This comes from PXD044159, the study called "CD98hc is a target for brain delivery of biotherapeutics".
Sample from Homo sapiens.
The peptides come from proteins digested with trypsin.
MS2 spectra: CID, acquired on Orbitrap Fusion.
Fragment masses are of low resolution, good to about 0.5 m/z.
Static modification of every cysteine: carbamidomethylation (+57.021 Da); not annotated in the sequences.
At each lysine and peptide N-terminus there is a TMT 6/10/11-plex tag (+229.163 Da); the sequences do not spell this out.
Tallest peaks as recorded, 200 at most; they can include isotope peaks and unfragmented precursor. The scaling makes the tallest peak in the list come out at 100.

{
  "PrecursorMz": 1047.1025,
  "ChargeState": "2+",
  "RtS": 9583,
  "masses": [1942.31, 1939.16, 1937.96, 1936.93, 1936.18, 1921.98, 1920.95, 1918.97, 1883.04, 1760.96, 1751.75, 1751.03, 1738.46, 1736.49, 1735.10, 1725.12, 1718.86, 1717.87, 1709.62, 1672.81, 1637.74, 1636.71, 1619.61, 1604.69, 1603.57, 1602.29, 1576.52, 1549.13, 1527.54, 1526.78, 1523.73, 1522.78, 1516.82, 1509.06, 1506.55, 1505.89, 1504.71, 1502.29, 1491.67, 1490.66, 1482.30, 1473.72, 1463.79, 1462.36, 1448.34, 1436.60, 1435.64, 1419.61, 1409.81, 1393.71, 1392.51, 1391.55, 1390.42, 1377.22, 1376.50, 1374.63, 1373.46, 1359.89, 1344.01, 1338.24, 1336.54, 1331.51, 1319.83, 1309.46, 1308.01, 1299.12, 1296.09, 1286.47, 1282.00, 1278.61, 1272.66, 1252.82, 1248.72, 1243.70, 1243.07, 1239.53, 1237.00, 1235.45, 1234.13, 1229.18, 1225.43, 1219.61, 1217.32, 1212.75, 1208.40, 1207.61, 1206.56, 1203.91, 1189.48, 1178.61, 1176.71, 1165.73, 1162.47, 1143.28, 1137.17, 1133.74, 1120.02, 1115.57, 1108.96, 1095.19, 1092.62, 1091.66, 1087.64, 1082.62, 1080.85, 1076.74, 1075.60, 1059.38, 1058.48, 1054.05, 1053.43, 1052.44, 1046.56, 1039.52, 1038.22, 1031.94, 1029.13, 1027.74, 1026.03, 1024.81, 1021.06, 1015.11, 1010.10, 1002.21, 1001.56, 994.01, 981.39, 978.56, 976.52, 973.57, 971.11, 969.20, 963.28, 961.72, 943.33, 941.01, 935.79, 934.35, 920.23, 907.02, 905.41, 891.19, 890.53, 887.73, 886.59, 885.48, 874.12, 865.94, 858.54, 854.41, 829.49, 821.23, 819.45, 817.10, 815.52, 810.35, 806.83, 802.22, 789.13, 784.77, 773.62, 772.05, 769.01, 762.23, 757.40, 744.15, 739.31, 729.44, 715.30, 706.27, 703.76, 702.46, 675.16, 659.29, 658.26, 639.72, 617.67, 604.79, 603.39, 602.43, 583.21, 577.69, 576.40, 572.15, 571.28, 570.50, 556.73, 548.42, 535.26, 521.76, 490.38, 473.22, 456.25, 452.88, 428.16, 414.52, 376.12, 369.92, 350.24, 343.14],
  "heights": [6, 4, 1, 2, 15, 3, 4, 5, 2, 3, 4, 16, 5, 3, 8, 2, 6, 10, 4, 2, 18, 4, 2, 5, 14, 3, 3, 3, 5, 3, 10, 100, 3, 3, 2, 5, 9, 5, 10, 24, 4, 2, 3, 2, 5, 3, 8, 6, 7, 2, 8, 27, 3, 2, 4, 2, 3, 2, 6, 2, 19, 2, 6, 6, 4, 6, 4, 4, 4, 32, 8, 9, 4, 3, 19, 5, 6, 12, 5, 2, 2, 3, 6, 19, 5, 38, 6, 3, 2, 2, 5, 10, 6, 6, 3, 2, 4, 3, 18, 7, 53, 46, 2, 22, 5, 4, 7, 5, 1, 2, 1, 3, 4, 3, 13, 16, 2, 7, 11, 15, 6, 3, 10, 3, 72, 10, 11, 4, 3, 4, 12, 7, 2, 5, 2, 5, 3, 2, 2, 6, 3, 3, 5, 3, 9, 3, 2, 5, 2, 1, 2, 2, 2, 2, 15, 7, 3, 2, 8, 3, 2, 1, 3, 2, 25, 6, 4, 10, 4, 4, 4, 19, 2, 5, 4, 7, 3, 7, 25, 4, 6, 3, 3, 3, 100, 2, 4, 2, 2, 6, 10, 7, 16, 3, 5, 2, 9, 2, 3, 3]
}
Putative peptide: ILDSVEDNYIVLNK 0.99
Modified residues: only the fixed ones
Chemical formula: C89[13C]8H159N19[15N]2O29
Calculated mass: 2092.1822 Da
Mass error: +4.0 ppm
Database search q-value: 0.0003
Organism: Homo sapiens
Identified fragments: b1 = 343.14, y1 = 376.12, b2 = 456.25, y2-NH3 = 473.22, y2 = 490.38, b3 = 571.28, b3 M+1 = 572.15, y3 = 603.39, b4 = 658.26, y4 = 702.46, a5 = 729.44, b5-H2O = 739.31, b5 = 757.40, y5 = 815.52, a6 = 858.54, b6 = 886.59, b6 M+1 = 887.73, y6 = 978.56, b7 = 1001.56, precursor-H2O++ = 1038.22, y7-NH3 = 1075.60, y7-NH3 M+1 = 1076.74, y7 = 1092.62, b8 = 1115.57, y8 = 1207.61, b9 = 1278.61, y9 = 1336.54, b10 = 1391.55, b10 M+1 = 1392.51, y10 = 1435.64, y10 M+1 = 1436.60, b11-NH3 = 1473.72, b11 = 1490.66, b11 M+1 = 1491.67, y11-H2O = 1504.71, y11-H2O M+1 = 1505.89, y11 = 1522.78, y11 M+1 = 1523.73, y12 = 1637.74, b13 = 1717.87, b13 M+1 = 1718.86, y13 = 1751.03